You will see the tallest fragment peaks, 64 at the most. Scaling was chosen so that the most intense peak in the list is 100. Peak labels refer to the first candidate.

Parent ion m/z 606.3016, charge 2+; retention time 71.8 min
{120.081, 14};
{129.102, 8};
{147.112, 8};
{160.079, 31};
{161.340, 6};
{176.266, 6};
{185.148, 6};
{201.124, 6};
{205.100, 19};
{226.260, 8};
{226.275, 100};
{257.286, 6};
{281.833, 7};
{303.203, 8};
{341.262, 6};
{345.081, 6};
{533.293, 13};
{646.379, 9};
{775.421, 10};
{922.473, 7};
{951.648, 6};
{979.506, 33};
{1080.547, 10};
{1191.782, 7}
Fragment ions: y1 147.112 | y3 303.203 | y5 533.293 | y6 646.379 | y7 775.421 | y8 922.473 | y9 979.506 | y10 1080.547 | y1-H2O 129.102 | a2 205.100 | F immonium 120.081
Peptide candidates:
- MTGFELTEGVK (prob. 0.99)
Modifications: none; Theoretical neutral mass: 1210.5904 Da; Precursor mass error: -1.4 ppm; Explained intensity: 41%; Bonds covered: 8 of 10; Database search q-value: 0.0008; Observed mass: 1210.589 Da; Stretches of unproven order: T7-E8, G9-V10

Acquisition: Organisms in this study: Synechocystis sp. PCC 6803 and Chlamydomonas reinhardtii. Conditions of this sample: extract: co-immunoprecipitation eluate, in-gel trypsin digest. The enzyme used for digestion was trypsin. The experiment used HCD for fragmentation.